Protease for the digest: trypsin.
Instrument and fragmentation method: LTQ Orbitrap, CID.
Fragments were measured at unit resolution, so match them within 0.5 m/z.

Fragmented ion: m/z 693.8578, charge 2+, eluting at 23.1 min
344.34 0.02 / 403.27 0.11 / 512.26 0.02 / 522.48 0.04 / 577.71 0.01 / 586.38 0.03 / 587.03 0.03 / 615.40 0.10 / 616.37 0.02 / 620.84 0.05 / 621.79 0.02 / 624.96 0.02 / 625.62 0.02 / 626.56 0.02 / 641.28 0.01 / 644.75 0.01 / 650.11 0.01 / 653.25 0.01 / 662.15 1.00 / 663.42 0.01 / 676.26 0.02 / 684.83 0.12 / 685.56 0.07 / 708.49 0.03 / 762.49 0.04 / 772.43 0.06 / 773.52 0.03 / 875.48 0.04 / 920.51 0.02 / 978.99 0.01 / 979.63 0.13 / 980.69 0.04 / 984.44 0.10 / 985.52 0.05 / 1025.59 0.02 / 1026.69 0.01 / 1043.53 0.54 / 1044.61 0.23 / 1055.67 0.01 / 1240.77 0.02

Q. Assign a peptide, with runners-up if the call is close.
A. SGAKPALM[Oxidation]PDANAK
Est. probability: 99%

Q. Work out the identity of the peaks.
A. y10+ (1043.53), y10+ isotope (1044.61), parent-H2O++ (684.83), y4+ (403.27), b10+ (984.44), y6+ (615.40), b8+ (772.43), b13++ (620.84), b10+ isotope (985.52), y7+ (762.49), y10++ (522.48), y8+ (875.48), y11++ (586.38), b8+ isotope (773.52), b13+ (1240.77), b7+ (625.62), b6+ (512.26), y10-H2O+ (1025.59), y6+ isotope (616.37), y10-H2O+ isotope (1026.69)

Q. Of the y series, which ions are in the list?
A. y4, y6, y7, y8, y10 and y11.

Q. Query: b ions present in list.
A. b6, b7, b8, b10 and b13.

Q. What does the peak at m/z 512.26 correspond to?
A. The peak at m/z 512.26 belongs to b6+, i.e. the first 6 residues (SGAKPA), charge 1+.

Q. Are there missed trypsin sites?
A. There are none.